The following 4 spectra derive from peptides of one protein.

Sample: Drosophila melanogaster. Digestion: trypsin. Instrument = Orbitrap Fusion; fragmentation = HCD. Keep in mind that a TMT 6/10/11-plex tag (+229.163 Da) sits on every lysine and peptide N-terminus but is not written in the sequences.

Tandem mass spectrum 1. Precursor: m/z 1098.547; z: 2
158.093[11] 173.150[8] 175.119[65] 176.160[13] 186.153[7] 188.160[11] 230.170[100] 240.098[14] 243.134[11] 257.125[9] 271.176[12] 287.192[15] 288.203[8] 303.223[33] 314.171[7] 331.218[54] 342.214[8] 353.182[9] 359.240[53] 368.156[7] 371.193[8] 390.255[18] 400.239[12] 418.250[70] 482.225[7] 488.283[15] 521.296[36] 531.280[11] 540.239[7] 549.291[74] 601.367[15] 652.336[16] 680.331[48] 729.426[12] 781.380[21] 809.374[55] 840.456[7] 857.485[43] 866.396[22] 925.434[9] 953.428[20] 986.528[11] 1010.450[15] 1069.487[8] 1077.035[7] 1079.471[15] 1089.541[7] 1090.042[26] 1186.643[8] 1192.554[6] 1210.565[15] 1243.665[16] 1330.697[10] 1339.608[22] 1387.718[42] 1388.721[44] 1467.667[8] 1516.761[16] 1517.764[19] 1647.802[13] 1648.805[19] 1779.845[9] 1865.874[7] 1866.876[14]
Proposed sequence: TSMMEGSGSLEQQLEALR
Estimated confidence: 0.99
Assignments:
cleaved tag	230.17
b3	549.29
b2	418.25
y1	175.12
b5	809.37
b1	331.22
y3	359.24
b4	680.33
y13 M+1	1388.72
y7	857.49
y13	1387.72
a3	521.30
a1	303.22
prec-NH3++	1090.04
b11	1339.61
b6	866.40
a5	781.38
b7	953.43
y14 M+1	1517.76
y15 M+1	1648.81
a2	390.26
y14	1516.76
a4	652.34
y11	1243.67
b8	1010.45
y4	488.28
y5	601.37
b9-H2O	1079.47
b10	1210.57
y17 M+1	1866.88
y15	1647.80
b2-H2O	400.24
y2-NH3	271.18
y6	729.43
y8	986.53
internal LE	243.13
b3-H2O	531.28
y1-NH3	158.09
y12	1330.70
internal QQ	257.13
internal LEQ-H2O	353.18
a7	925.43
b12	1467.67
y2	288.20
internal LEQ	371.19
y3-NH3	342.21
y10	1186.64
y17	1865.87
internal LEA	314.17
prec-H2O++	1089.54
y7-NH3	840.46
b10-H2O	1192.55

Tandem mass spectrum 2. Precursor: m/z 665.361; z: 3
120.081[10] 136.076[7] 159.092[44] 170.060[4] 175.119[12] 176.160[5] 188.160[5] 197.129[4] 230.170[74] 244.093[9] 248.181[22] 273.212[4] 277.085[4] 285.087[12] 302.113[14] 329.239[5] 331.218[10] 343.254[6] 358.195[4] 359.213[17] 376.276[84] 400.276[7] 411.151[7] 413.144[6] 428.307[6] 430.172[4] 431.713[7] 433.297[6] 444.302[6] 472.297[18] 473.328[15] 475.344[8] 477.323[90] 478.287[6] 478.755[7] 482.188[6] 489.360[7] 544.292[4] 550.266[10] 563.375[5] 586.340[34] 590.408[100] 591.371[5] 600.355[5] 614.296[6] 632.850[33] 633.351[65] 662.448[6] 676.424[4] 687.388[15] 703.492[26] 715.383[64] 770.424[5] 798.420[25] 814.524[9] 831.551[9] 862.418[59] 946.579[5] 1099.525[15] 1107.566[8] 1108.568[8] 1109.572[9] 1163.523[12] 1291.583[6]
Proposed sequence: EINEM[Oxidation]WDQIITK
Estimated confidence: 0.99
Assignments:
y3	590.41
y2	477.32
y1	376.28
cleaved tag	230.17
b4	715.38
b5	862.42
Imm-W	159.09
b3	586.34
y4	703.49
b5-CH4SO	798.42
b2	472.30
b1	359.21
a4	687.39
b7-CH4SO	1099.53
internal WD	302.11
b7	1163.52
a1	331.22
y5	831.55
internal NE	244.09
y5-NH3	814.52
b8	1291.58
a2	444.30
y6	946.58
internal WDQ	430.17
internal EM[Oxidation]	277.09

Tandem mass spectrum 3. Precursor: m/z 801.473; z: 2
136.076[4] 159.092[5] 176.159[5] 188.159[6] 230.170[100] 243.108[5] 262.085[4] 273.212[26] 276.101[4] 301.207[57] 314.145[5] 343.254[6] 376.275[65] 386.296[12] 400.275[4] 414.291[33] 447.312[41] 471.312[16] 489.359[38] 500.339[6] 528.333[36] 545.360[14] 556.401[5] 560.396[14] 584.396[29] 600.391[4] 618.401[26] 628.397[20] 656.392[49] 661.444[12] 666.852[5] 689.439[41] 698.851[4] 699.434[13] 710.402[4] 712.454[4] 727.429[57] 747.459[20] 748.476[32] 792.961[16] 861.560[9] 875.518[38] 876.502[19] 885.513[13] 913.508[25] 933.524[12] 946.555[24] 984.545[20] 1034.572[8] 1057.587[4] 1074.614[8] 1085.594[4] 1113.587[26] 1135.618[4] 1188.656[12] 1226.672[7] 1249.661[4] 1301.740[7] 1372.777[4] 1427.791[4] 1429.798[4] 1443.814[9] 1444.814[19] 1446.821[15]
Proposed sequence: ALNQAWAELK
Estimated confidence: 0.99
Assignments:
cleaved tag	230.17
y1	376.28
b1	301.21
b5	727.43
b4	656.39
y4	689.44
y2	489.36
y5	875.52
b3	528.33
b2	414.29
y3	618.40
b8	1113.59
a1	273.21
b6	913.51
y6	946.56
b7	984.55
a4	628.40
prec-NH3++	792.96
a6	885.51
a5	699.43
a2	386.30
y8	1188.66
y7	1074.61
b9	1226.67
y9	1301.74
a3	500.34
Imm-W	159.09
internal NQA	314.15
internal NQ	243.11
y7-NH3	1057.59
y3-H2O	600.39
a8	1085.59
b5-NH3	710.40

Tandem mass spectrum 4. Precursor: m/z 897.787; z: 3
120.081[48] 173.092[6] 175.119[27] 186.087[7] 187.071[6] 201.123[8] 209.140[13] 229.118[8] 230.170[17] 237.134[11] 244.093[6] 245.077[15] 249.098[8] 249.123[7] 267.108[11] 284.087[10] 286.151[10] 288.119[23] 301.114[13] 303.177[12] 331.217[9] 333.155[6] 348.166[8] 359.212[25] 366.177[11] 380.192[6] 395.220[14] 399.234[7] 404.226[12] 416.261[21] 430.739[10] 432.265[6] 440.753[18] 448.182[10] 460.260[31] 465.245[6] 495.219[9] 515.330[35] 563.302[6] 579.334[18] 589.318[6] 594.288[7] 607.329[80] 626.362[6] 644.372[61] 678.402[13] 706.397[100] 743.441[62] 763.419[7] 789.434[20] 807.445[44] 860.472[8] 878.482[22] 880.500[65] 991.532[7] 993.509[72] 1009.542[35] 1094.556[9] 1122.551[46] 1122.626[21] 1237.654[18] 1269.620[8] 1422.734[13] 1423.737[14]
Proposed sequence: ETFVTADEFGQDLEHVEVLQR
Estimated confidence: 0.99
Assignments:
b4	706.40
b3	607.33
b7	993.51
y7	880.50
y6	743.44
y5	644.37
Imm-F	120.08
b8	1122.55
b5	807.45
y4	515.33
y8	1009.54
b2	460.26
y1	175.12
b1	359.21
internal TAD	288.12
b6	878.48
y9	1122.63
y3	416.26
b5-H2O	789.43
y7++	440.75
a3	579.33
y10	1237.65
cleaved tag	230.17
internal DE	245.08
y12 M+1	1423.74
y12	1422.73
a4	678.40
internal GQD	301.11
internal HV-CO	209.14
y2	303.18
internal HV	237.13
internal EH	267.11
internal EHV	366.18
y2-NH3	286.15
internal FGQD	448.18
internal DLEH	495.22
a1	331.22
a8	1094.56
internal EHV-H2O	348.17
b6-H2O	860.47
b9	1269.62
internal DL	229.12
internal EH-H2O	249.10
internal VT	201.12
internal TF	249.12
internal GQ	186.09
y3-NH3	399.23
y8-H2O	991.53
b3-H2O	589.32
internal QD	244.09
internal HVEV	465.25
y5-H2O	626.36
internal AD	187.07
internal LEH	380.19
a2	432.27
internal TA	173.09
internal FGQ	333.16

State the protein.
Spectrin alpha chain (alpha-Spec, P13395).